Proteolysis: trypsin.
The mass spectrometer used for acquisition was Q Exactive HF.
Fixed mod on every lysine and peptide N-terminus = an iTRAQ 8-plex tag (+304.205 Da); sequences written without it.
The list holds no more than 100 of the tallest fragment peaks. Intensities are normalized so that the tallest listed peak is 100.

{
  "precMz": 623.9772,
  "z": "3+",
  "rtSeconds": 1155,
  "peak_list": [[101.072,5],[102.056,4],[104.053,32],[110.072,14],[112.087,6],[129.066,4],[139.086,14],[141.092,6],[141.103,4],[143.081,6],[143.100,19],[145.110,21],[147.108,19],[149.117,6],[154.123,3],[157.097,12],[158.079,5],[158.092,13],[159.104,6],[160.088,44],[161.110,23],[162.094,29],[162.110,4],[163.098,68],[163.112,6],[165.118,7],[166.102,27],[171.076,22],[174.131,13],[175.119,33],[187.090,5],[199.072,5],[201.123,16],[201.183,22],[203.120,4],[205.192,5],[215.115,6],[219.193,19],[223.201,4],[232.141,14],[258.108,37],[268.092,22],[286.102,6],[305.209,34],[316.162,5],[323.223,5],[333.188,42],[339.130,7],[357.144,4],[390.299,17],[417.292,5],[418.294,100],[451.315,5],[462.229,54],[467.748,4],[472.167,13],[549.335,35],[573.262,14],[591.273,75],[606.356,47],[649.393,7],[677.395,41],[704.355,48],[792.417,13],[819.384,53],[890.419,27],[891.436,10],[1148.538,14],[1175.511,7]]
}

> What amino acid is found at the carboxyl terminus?
Arginine, i.e. R.

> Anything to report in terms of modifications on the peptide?
None.

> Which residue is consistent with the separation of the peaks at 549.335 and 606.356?
The match is glycine (G): gap 57.021, residue mass 57.021.

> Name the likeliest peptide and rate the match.
IMGADTSADLEETGR
Estimated probability: 99%

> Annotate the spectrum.
101.072 [int GA-CO], 102.056 [E immonium], 104.053 [M immonium], 112.087 [R-NH3 immonium], 129.066 [int GA], 158.092 [y1-NH3], 175.119 [y1], 215.115 [y2-NH3], 232.141 [y2], 305.209 [intact tag], 316.162 [y3-NH3], 333.188 [y3], 390.299 [a1], 418.294 [b1], 462.229 [y4], 549.335 [b2], 573.262 [y5-H2O], 591.273 [y5], 606.356 [b3], 677.395 [b4], 704.355 [y6], 792.417 [b5], 819.384 [y7], 890.419 [y8], 1148.538 [b9-H2O], 1175.511 [y11-H2O]